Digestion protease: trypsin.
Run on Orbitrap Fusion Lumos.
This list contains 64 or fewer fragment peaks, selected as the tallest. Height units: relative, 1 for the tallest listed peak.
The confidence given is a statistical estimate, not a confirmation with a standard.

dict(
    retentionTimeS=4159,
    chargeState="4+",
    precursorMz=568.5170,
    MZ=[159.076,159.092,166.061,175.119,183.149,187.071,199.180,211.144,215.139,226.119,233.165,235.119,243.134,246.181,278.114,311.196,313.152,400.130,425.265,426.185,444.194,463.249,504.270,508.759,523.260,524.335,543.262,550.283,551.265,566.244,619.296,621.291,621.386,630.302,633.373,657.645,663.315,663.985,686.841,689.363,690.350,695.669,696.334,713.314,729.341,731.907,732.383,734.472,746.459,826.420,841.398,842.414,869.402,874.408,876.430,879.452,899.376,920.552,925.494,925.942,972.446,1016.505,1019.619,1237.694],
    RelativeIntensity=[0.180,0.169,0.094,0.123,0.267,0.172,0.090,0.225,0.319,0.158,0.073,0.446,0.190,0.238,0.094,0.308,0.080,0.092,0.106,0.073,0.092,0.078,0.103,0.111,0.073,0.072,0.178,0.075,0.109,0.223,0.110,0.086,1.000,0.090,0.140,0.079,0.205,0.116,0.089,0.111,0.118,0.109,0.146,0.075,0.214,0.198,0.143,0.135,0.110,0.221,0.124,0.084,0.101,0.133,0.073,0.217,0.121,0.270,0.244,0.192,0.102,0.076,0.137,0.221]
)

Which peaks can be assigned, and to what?
y2 = 246.181 | internal-PHLCD = 566.244 | y7 = 879.452 | y16³⁺ = 663.315 | y15²⁺ = 925.942 | a2 = 159.076 | b2 = 187.071 | y6 = 732.383 | b8 = 899.376 | y8²⁺ = 508.759 | y5 = 619.296 | y17³⁺ = 695.669 | y4 = 504.270 | y14²⁺ = 869.402 | y10²⁺ = 630.302 | y11²⁺ = 686.841 | y10-H2O²⁺ = 621.291 | y8 = 1016.505 | internal-PHLCDF = 713.314

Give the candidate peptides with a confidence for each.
{"ADPHLCDFLENHFLDEEVK": "99%"}